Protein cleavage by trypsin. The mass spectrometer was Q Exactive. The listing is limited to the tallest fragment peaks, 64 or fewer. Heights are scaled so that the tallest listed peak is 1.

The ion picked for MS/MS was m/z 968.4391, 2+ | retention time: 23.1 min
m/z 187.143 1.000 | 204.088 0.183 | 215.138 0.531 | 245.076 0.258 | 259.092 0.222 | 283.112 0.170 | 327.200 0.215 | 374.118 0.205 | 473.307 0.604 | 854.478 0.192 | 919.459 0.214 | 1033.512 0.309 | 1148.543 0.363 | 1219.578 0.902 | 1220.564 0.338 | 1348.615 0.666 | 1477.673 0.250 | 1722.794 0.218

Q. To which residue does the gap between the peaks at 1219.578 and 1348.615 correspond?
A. The step is 129.037; glutamate (E) has residue mass 129.043 and matches it.

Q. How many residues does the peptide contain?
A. 17 amino acid residues.

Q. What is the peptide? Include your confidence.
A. TLDEEEADNEETSPTKK, 0.99

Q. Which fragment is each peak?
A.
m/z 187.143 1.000 a2 | 204.088 0.183 none | 215.138 0.531 b2 | 245.076 0.258 internal-DE | 259.092 0.222 internal-EE | 283.112 0.170 none | 327.200 0.215 internal-PTK | 374.118 0.205 internal-DEE | 473.307 0.604 y4 | 854.478 0.192 none | 919.459 0.214 y8 | 1033.512 0.309 y9 | 1148.543 0.363 y10 | 1219.578 0.902 y11 | 1220.564 0.338 none | 1348.615 0.666 y12 | 1477.673 0.250 y13 | 1722.794 0.218 none

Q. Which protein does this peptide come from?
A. Uncharacterized protein (DPMN_012793, A0A9D4N345), residues 91 to 107.